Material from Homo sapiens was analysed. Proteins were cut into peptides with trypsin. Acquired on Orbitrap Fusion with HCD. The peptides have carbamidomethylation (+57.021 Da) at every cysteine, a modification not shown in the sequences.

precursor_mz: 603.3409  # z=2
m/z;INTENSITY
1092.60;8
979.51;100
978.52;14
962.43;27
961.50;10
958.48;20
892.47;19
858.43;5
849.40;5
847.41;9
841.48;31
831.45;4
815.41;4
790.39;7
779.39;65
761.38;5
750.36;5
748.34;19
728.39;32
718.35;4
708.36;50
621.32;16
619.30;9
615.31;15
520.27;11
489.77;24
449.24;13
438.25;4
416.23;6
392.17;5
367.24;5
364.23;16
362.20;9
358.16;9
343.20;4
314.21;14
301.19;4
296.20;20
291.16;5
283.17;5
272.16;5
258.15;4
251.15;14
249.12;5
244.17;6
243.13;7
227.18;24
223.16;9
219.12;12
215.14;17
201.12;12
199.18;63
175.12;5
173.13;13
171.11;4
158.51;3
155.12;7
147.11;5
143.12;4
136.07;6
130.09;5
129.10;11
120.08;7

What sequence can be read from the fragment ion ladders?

The precursor, m/z 603.3409 with charge state 2+, has neutral mass 1204.667 Da.

y series, C-terminal residue first, counted from water plus a proton (19.018):
y1 147.11: +128.09 = K
y3 362.20: +215.09 = tentatively N + T, or Q + S, order unknown
y4 449.24: +87.04 = S
y5 520.27: +71.03 = A
y6 621.32: +101.05 = T
y7 708.36: +87.04 = S
y8 779.39: +71.03 = A
y9 892.47: +113.08 = L/I
y10 979.51: +87.04 = S
y11 1092.60: +113.09 = L/I
Remaining mass between the last y ion and MH+: 113.07 = L/I

b series | from N-terminus | start H+ (1.007):
b2 227.18: +226.17 = maybe L/I + L/I
b3 314.21: +87.03 = S

Combined: LLSLASTAS[gap 215.09]K. These steps give only the mass of each gap. Mass does not tell L from I, so L stands for either.

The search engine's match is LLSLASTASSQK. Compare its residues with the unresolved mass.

SQ accounts for the 215.09 gap (calc. 215.091).
Calculated mass 1204.666 Da; observed 1204.667 Da.

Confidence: almost certain
Peaks accounted for: 147.11 = y1; 362.20 = y3; 449.24 = y4; 520.27 = y5; 621.32 = y6; 708.36 = y7; 779.39 = y8; 892.47 = y9; 979.51 = y10; 1092.60 = y11; 227.18 = b2; 314.21 = b3; 129.10 = y1-H2O; 130.09 = y1-NH3; 258.15 = y2-NH3; 761.38 = y8-H2O; 961.50 = y10-H2O; 296.20 = b3-H2O; 199.18 = a2; 173.13 = LS-CO internal; 201.12 = LS internal; 272.16 = SLA internal
Probable second peptide in the scan: LEDVENLGCR [z=2] - 175.12 = y1; 243.13 = b2; 358.16 = b3; 392.17 = y3; 619.30 = y5; 748.34 = y6; 847.41 = y7; 962.43 = y8